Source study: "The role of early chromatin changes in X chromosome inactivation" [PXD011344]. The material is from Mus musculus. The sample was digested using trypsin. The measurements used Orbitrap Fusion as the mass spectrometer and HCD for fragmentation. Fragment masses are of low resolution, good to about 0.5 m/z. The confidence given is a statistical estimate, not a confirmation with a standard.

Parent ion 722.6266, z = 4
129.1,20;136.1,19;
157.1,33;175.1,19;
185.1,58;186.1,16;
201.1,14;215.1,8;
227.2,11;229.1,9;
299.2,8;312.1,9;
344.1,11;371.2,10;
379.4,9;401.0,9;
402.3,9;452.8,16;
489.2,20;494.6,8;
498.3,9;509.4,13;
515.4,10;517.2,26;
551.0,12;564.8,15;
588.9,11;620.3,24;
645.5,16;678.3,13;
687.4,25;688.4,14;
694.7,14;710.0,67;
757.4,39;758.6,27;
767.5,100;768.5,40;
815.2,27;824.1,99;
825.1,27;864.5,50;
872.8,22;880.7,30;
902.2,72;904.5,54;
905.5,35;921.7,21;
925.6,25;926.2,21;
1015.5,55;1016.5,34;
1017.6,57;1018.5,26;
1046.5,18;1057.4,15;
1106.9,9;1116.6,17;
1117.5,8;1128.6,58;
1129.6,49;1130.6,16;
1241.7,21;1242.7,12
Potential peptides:
* LALSEEDKEIIIDSTNVIFHCAATVR (99%)
Modifications: none
Elemental formula: C126H207N33O42S
Calculated monoisotopic mass: 2886.4797 Da
Precursor mass error: -0.8 ppm
Backbone bonds with an ion: 15 of 25
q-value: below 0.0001
Organism: Mus musculus
Order not fixed by the main ion series: S4-E9, S14-N16, A22-V25
Interpreted peaks:
129.1,20 (?);136.1,19 (?);
157.1,33 (y1-H2O or a2);175.1,19 (y1);
185.1,58 (b2);186.1,16 (?);
201.1,14 (?);215.1,8 (?);
227.2,11 (?);229.1,9 (?);
299.2,8 (?);312.1,9 (?);
344.1,11 (?);371.2,10 (?);
379.4,9 (y7++);401.0,9 (?);
402.3,9 (?);452.8,16 (y8++);
489.2,20 (?);494.6,8 (?);
498.3,9 (?);509.4,13 (y9++);
515.4,10 (?);517.2,26 (y5);
551.0,12 (?);564.8,15 (b10++);
588.9,11 (?);620.3,24 (y6);
645.5,16 (?);678.3,13 (?);
687.4,25 (?);688.4,14 (?);
694.7,14 (?);710.0,67 (y13++);
757.4,39 (y7);758.6,27 (?);
767.5,100 (y14++);768.5,40 (?);
815.2,27 (?);824.1,99 (y15++);
825.1,27 (?);864.5,50 (y23+++);
872.8,22 (?);880.7,30 (y16++);
902.2,72 (y24+++);904.5,54 (y8);
905.5,35 (y8 isotope);921.7,21 (?);
925.6,25 (y25+++);926.2,21 (?);
1015.5,55 (b9);1016.5,34 (b9 isotope);
1017.6,57 (y9);1018.5,26 (y9 isotope);
1046.5,18 (?);1057.4,15 (?);
1106.9,9 (?);1116.6,17 (y10);
1117.5,8 (y10 isotope);1128.6,58 (b10);
1129.6,49 (b10 isotope);1130.6,16 (?);
1241.7,21 (b11);1242.7,12 (b11 isotope)